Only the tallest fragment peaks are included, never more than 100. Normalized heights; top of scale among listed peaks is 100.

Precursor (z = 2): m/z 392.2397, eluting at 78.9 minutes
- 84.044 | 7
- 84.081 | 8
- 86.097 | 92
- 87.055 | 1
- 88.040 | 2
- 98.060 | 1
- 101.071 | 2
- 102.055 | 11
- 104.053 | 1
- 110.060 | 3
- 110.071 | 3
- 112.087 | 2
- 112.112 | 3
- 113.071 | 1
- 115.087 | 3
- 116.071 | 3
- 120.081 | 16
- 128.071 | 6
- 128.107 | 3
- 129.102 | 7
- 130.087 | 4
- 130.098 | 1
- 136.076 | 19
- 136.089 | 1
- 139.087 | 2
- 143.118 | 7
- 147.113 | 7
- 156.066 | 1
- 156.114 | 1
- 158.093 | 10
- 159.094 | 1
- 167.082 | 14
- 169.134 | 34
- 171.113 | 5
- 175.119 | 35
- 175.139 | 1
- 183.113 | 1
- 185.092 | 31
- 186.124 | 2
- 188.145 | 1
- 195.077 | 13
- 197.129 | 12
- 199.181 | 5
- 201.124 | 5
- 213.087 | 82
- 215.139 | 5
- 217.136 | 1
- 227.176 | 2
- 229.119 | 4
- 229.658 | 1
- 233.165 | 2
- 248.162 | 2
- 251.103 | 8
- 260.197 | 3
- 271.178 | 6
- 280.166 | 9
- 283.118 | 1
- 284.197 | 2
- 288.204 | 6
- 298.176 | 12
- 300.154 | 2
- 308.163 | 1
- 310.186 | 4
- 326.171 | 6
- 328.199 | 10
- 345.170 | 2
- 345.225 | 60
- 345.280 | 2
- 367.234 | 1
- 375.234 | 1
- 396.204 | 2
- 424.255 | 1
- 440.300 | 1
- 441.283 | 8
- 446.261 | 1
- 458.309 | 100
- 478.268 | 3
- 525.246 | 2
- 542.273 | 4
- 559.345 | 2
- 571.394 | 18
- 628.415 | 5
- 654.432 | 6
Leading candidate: [Delta:H(2)C(2)]-EGIIGLR (85%)
Calculated mass: 782.4650 Da | Cleavages seen: 6 of 6 | Observed mass: 782.465 Da | Residues whose order the peaks leave open: none
Fragment ions: 84.044 imm(E-H2O) | 86.097 imm(L/I) | 102.055 imm(E) | 112.087 imm(R-NH3) | 128.071 a1 | 143.118 internal GI-CO | 156.066 b1 | 158.093 y1-NH3 | 159.094 y1-NH3 iso1 | 171.113 internal GI | 175.119 y1 | 185.092 a2 | 195.077 b2-H2O | 199.181 internal II-CO | 213.087 b2 | 227.176 internal II | 229.658 y4 2+ | 271.178 y2-NH3 | 284.197 internal GII | 288.204 y2 | 298.176 a3 | 308.163 b3-H2O | 326.171 b3 | 328.199 y3-NH3 | 345.225 y3 | 440.300 y4-H2O | 441.283 y4-NH3 | 458.309 y4 | 478.268 b5-H2O | 571.394 y5 | 628.415 y6

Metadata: The sample is from Bombyx mori. Proteins were digested with trypsin. Acquisition: HCD on Orbitrap Exploris 480.